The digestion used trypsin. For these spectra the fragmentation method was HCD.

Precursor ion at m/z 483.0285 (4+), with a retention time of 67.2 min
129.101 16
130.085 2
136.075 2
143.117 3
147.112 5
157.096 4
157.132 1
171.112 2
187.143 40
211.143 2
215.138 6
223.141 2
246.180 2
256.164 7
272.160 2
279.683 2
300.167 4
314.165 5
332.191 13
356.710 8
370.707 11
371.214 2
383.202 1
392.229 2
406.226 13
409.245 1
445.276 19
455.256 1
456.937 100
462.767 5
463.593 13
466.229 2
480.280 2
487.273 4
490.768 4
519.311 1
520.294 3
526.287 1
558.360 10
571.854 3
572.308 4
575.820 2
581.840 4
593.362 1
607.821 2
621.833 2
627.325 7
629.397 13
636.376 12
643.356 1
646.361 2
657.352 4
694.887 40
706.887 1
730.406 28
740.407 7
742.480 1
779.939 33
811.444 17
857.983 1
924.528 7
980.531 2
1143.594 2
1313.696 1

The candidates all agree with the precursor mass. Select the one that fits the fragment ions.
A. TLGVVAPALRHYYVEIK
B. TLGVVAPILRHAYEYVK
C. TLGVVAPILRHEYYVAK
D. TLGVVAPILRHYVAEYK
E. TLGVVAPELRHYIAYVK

E (TLGVVAPELRHYIAYVK).

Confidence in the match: 0.99
Identified fragments:
y1: 147.11
y2: 246.18
y3: 409.25
y4: 480.28
y5: 593.36
y9++: 581.84
y10++: 646.36
y11++: 694.89
y11+++: 463.59
y12++: 730.41
y12+++: 487.27
y13++: 779.94
y13+++: 520.29
y15++: 857.98
b2: 215.14
b3: 272.16
y1-H2O: 129.10
y1-NH3: 130.09
a2: 187.14
int GVV: 256.16
imm(Y): 136.08